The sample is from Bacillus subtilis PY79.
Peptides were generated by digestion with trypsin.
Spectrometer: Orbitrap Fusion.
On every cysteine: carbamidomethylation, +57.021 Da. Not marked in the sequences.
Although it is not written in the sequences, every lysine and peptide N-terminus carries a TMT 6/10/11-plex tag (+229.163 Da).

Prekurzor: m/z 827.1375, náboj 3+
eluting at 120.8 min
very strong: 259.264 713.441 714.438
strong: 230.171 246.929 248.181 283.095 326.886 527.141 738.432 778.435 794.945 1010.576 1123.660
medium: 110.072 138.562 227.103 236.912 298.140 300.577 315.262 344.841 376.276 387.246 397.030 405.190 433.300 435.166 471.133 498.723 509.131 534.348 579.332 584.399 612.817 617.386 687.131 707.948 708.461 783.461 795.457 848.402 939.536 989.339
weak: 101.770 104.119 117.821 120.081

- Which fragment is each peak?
  714.438 = y5-CH4SO, 713.441 = b5, 1123.660 = b9, 1010.576 = b8, 230.171 = cleaved tag, 778.435 = y5, 794.945 = b14++, 939.536 = b7, 110.072 = imm H, 584.399 = b4, 433.300 = y2, 298.140 = internal-PEA, 617.386 = y4-CH4SO, 534.348 = y3, 376.276 = y1, 315.262 = a1

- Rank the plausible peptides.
  LAGLEPEALLTGHGIPM[Oxidation]TGK (99%)